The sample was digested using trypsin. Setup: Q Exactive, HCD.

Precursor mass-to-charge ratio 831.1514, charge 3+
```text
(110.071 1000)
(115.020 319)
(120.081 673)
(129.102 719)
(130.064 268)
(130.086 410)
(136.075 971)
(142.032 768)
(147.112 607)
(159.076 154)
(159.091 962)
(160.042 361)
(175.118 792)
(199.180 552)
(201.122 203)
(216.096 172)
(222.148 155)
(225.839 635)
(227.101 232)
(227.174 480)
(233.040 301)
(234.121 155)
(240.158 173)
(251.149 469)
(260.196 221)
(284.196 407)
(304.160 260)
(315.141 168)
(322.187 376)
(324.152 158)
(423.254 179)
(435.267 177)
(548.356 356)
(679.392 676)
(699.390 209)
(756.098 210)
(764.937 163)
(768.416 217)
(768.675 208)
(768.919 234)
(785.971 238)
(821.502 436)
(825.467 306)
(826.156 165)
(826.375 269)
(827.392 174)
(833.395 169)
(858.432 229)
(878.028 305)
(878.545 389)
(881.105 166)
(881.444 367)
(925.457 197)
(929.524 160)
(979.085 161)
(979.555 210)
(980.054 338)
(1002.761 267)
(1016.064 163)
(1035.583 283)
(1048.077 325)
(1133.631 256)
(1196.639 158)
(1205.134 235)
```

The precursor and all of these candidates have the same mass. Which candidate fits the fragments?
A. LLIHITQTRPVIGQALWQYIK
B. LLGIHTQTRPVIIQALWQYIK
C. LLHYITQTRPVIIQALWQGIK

B fits best.

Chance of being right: 99%
Labelled peaks:
147.11,y1 +K
260.20,y2 +I
423.25,y3 +Y
979.56,y16++
1048.08,y17++ +H
227.17,b2 +LL
284.20,b3 +G
785.97,b14++
821.50,b15++ +A
878.03,b16++ +L
129.10,y1-H2O
130.09,y1-NH3
679.39,y11-NH3++
199.18,a2
825.47,precursor-NH3+++
110.07,imm(H)
136.08,imm(Y)
159.09,imm(W)
980.05,y16++ iso1